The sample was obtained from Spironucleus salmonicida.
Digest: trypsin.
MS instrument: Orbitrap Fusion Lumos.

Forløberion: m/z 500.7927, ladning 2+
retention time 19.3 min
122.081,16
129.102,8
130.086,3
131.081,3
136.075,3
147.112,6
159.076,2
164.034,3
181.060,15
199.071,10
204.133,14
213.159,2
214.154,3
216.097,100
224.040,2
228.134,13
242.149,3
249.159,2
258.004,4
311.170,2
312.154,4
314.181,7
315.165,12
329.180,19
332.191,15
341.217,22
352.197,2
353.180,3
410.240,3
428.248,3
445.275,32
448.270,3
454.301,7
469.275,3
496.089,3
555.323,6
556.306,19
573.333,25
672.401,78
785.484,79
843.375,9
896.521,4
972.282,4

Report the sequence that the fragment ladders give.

The precursor ion (m/z 500.7927, charge 2+) has a neutral mass of 999.571 Da.

y series, reading in from the C-terminus, initial value water plus a proton (19.018):
y1 147.112: +128.094 = K
y2 204.133: +57.021 = G
y3 332.191: +128.058 = Q
y4 445.275: +113.084 = L/I
y5 573.333: +128.058 = Q
y6 672.401: +99.068 = V
y7 785.484: +113.083 = L/I
Mass difference, last y ion to MH+: 215.09 = a gap that may be N + T, or Q + S (this step gives no order)

b series | from N-terminus | start H+ (1.007):
b2 216.097: +215.090 = a gap that may be N + T, or Q + S (this step gives no order)
b3 329.180: +113.083 = L/I
b4 428.248: +99.068 = V
b5 556.306: +128.058 = Q

The steps fix [gap 215.090]LVQLQGK, where a mass stands for residues that they leave open. L stands for leucine or isoleucine, which have the same mass.

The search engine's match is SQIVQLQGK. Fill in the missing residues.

- SQ: calculated 215.091, observed 215.090
The peptide's calculated mass is 999.571 Da.

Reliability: high
What each peak is: y1-H2O 129.102, y1-NH3 130.086, y1 147.112, b2-NH3 199.071, y2 204.133, int IV 213.159, int QI-CO 214.154, b2 216.097, int VQ 228.134, int QI 242.149, b3-H2O 311.170, b3-NH3 312.154, y3-H2O 314.181, y3-NH3 315.165, b3 329.180, y3 332.191, int QIV 341.217, b4-H2O 410.240, b4 428.248, y4 445.275, int IVQL 454.301, int QIVQ 469.275, b5 556.306, y5 573.333, y6 672.401, y7 785.484, y8-NH3 896.521